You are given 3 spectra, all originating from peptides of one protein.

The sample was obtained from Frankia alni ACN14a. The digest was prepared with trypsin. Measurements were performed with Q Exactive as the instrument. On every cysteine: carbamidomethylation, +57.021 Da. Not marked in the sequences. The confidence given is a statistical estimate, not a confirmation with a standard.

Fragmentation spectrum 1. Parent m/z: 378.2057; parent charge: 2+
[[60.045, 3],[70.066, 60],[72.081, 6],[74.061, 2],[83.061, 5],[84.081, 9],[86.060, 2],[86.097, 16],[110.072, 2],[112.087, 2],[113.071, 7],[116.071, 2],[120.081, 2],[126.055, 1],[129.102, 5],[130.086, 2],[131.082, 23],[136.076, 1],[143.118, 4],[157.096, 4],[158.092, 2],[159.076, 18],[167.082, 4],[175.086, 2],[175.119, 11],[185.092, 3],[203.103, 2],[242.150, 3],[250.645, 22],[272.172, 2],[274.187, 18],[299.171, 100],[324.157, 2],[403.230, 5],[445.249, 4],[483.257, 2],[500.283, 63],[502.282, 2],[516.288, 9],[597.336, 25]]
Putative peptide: ASPPEVR, probability 0.99
Ion assignments:
[[60.045, 3] Imm-S,[70.066, 60] Imm-P,[72.081, 6] Imm-V,[74.061, 2] ?,[83.061, 5] ?,[84.081, 9] ?,[86.060, 2] ?,[86.097, 16] ?,[110.072, 2] ?,[112.087, 2] Imm-R-NH3,[113.071, 7] ?,[116.071, 2] ?,[120.081, 2] ?,[126.055, 1] ?,[129.102, 5] ?,[130.086, 2] ?,[131.082, 23] a_2,[136.076, 1] ?,[143.118, 4] ?,[157.096, 4] int(SP-CO),[158.092, 2] y_1-NH3,[159.076, 18] b_2,[167.082, 4] int(SP-H2O),[175.086, 2] ?,[175.119, 11] y_1,[185.092, 3] int(SP),[203.103, 2] ?,[242.150, 3] ?,[250.645, 22] y_4^2,[272.172, 2] ?,[274.187, 18] y_2,[299.171, 100] y_5^2,[324.157, 2] int(PPE),[403.230, 5] y_3,[445.249, 4] ?,[483.257, 2] y_4-NH3,[500.283, 63] y_4,[502.282, 2] ?,[516.288, 9] ?,[597.336, 25] y_5]

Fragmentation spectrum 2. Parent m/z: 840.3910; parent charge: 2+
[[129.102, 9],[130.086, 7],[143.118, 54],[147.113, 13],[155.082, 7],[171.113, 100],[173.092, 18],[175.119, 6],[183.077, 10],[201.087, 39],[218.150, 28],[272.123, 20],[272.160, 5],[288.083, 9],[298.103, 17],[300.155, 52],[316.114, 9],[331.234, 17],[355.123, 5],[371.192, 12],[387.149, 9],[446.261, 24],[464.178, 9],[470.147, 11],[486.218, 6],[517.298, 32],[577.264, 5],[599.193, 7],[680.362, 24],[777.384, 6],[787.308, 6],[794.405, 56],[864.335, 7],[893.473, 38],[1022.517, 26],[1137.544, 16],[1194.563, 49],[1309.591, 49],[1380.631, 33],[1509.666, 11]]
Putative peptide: VAEADGDEVNYADIAK, probability 0.99
Ion assignments:
[[129.102, 9] y_1-H2O,[130.086, 7] y_1-NH3,[143.118, 54] a_2,[147.113, 13] y_1,[155.082, 7] ?,[171.113, 100] b_2,[173.092, 18] int(AE-CO),[175.119, 6] ?,[183.077, 10] int(AE-H2O),[201.087, 39] int(AE),[218.150, 28] y_2,[272.123, 20] int(AEA),[272.160, 5] a_3,[288.083, 9] int(DGD),[298.103, 17] int(EAD-H2O),[300.155, 52] b_3,[316.114, 9] int(EAD),[331.234, 17] y_3,[355.123, 5] ?,[371.192, 12] b_4,[387.149, 9] int(AEAD),[446.261, 24] y_4,[464.178, 9] int(NYAD),[470.147, 11] ?,[486.218, 6] b_5,[517.298, 32] y_5,[577.264, 5] ?,[599.193, 7] ?,[680.362, 24] y_6,[777.384, 6] y_7-NH3,[787.308, 6] b_8,[794.405, 56] y_7,[864.335, 7] ?,[893.473, 38] y_8,[1022.517, 26] y_9,[1137.544, 16] y_10,[1194.563, 49] y_11,[1309.591, 49] y_12,[1380.631, 33] y_13,[1509.666, 11] y_14]

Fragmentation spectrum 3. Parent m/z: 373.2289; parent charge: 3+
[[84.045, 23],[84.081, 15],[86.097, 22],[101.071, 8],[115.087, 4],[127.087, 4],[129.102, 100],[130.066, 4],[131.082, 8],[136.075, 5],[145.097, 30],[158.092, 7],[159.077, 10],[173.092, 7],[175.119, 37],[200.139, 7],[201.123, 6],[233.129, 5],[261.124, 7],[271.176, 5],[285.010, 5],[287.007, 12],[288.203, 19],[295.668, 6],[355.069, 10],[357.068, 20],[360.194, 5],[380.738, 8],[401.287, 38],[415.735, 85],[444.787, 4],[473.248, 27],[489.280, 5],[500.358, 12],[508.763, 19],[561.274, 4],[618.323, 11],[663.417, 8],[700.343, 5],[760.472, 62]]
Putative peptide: TGAKPYVLLR, probability 0.99
Ion assignments:
[[84.045, 23] ?,[84.081, 15] Imm-K-NH3,[86.097, 22] Imm-L/I,[101.071, 8] ?,[115.087, 4] ?,[127.087, 4] ?,[129.102, 100] ?,[130.066, 4] ?,[131.082, 8] a_2,[136.075, 5] Imm-Y,[145.097, 30] ?,[158.092, 7] y_1-NH3,[159.077, 10] b_2,[173.092, 7] ?,[175.119, 37] y_1,[200.139, 7] int(AK),[201.123, 6] ?,[233.129, 5] int(PY-CO),[261.124, 7] int(PY),[271.176, 5] y_2-NH3,[285.010, 5] ?,[287.007, 12] ?,[288.203, 19] y_2,[295.668, 6] ?,[355.069, 10] ?,[357.068, 20] ?,[360.194, 5] int(PYV),[380.738, 8] y_6^2,[401.287, 38] y_3,[415.735, 85] ?,[444.787, 4] y_7^2,[473.248, 27] ?,[489.280, 5] ?,[500.358, 12] y_4,[508.763, 19] ?,[561.274, 4] ?,[618.323, 11] b_6,[663.417, 8] y_5,[700.343, 5] ?,[760.472, 62] y_6]

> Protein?
Non-homologous end joining protein Ku (ku, Q0RCZ8).

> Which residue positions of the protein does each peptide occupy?
VAEADGDEVNYADIAK (47-62), TGAKPYVLLR (117-126), ASPPEVR (281-287).

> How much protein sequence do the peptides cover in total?
The sequence coverage is 33 of 370 residues, equal to 9%.